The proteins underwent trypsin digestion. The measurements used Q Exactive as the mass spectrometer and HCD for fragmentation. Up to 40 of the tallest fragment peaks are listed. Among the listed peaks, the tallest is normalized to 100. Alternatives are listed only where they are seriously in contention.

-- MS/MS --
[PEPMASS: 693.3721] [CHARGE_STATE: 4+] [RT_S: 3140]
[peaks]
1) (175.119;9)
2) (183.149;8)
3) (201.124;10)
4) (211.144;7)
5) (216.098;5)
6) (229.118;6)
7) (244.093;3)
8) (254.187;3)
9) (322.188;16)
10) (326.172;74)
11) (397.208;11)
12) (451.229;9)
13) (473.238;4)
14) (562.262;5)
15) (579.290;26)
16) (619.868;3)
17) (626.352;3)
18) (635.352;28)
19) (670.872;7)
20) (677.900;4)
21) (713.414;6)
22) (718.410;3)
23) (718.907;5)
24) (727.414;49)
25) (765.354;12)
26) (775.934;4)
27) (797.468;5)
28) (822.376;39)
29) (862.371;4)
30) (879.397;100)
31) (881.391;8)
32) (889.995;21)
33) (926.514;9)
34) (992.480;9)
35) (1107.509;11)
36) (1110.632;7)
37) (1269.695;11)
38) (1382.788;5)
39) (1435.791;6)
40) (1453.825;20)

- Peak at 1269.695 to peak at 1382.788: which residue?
  Gap of 113.093 observed, consistent with residue mass 113.084 for leucine or isoleucine (L/I).

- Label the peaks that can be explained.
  [(879.397, "y8"), (326.172, "internal PLD"), (727.414, "b13²⁺"), (822.376, "y7"), (635.352, "b11²⁺"), (579.290, "y4"), (889.995, "b16²⁺"), (1453.825, "b13"), (322.188, "y2"), (765.354, "y6"), (397.208, "internal DIAP"), (1269.695, "b11"), (1107.509, "y10"), (201.124, "internal LD-CO"), (992.480, "y9"), (175.119, "y1"), (451.229, "y3"), (183.149, "internal LP-CO"), (211.144, "internal LP"), (229.118, "internal LD"), (562.262, "y4-NH3"), (718.907, "b13-H2O²⁺ isotope"), (797.468, "b7"), (1382.788, "b12"), (216.098, "b2"), (473.238, "internal PFLD"), (862.371, "y8-NH3"), (775.934, "b14²⁺"), (718.410, "b13-H2O²⁺"), (244.093, "internal DQ"), (626.352, "b11-H2O²⁺")]

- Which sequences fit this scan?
  TNKPSRLPFLDIAPLDIGGADQEFR
Probability: 99%

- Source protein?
  Collagen alpha-2(I) chain (Col1a2, Q01149), residues 1339 to 1363.

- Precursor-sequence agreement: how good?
  By calculation the m/z is 693.3685, which means an error of +5.2 ppm.